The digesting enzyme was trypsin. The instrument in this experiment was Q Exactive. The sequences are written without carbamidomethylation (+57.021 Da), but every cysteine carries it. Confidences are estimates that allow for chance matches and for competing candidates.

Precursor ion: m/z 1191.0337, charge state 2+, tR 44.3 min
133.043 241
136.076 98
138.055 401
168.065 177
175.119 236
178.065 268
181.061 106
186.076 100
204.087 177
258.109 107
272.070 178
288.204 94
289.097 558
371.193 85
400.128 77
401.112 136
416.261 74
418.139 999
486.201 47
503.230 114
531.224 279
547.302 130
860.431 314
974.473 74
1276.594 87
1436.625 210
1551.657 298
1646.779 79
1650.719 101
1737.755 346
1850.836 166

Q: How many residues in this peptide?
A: 20 residues in total.

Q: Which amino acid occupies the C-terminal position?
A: Arginine [R].

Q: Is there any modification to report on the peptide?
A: Yes (deamidation on Q16).

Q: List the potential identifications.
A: CQEILSVDCSTNNPSQ[+0.9840]MQLR (prob. 95%)

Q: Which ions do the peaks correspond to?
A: 175.12 [y1] | 288.20 [y2] | 416.26 [y3] | 547.30 [y4] | 860.43 [y7] | 974.47 [y8] | 1276.59 [y11] | 1436.63 [y12] | 1551.66 [y13] | 1650.72 [y14] | 1737.76 [y15] | 1850.84 [y16] | 289.10 [b2] | 418.14 [b3] | 531.22 [b4] | 272.07 [b2-NH3] | 400.13 [b3-H2O] | 401.11 [b3-NH3] | 133.04 [a1] | 503.23 [a4] | 258.11 [internal QE] | 371.19 [internal QEI]

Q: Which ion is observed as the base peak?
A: That's b3 at m/z 418.139, in other words the first 3 residues (CQE), charge 1+.

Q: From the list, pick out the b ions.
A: b2, b3 and b4.

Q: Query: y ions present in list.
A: y1, y2, y3, y4, y7, y8, y11, y12, y13, y14, y15 and y16.

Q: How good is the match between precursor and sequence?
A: Calculation gives m/z 1191.0301, hence an error of +3.0 ppm.